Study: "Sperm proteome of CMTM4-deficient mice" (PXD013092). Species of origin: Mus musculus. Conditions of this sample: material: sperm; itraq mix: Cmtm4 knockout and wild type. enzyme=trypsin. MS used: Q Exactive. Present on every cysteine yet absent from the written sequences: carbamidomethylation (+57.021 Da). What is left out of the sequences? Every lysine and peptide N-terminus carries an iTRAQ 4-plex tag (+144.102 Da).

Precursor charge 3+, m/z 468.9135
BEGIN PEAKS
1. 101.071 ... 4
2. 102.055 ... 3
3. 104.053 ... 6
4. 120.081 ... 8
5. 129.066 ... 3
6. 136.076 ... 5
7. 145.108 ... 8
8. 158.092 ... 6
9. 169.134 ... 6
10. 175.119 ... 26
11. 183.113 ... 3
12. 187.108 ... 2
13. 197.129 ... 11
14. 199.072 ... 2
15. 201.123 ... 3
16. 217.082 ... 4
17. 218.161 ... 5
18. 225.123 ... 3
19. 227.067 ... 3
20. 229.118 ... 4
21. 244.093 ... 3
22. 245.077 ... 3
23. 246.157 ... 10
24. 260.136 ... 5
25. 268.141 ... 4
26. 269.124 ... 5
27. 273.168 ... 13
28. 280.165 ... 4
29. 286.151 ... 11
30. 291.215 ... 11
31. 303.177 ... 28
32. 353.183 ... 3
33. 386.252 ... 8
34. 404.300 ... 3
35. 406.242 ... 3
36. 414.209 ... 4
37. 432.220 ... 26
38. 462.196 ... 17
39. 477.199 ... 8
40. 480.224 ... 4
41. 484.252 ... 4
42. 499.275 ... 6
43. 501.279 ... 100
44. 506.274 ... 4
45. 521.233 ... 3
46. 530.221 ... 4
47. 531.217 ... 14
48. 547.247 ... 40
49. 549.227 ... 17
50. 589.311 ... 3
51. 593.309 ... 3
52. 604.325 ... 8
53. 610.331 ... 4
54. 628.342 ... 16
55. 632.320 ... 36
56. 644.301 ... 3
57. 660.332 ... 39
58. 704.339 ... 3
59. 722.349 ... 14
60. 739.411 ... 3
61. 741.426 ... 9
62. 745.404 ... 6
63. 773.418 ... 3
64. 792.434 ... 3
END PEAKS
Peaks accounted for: 175.119 = y1 +R, 303.177 = y2 +Q, 432.220 = y3 +E, 547.247 = y4 +D, 660.332 = y5 +L, 773.418 = y6 +I, 273.168 = b1 +Q, 386.252 = b2 +L, 501.279 = b3 +D, 632.320 = b4 +M, 745.404 = b5 +I, 158.092 = y1-NH3, 286.151 = y2-NH3, 414.209 = y3-H2O, 530.221 = y4-NH3, 484.252 = b3-NH3, 604.325 = a4, 201.123 = LD-CO internal, 217.082 = DE-CO internal, 227.067 = DE-H2O internal, 229.118 = LD internal, 245.077 = DE internal, 101.071 = imm. Q, 102.055 = imm. E, 104.053 = imm. M, 145.108 = whole tag
Possible identities:
1. QLDMILDEQR - 0.99
PTMs: only the fixed ones
Chemical formula: C56[13C]3H101N16[15N]O20S
Protein: Protein ERGIC-53 (Lman1, Q9D0F3)
Residues: 359-368
Precursor neutral mass: 1403.719 Da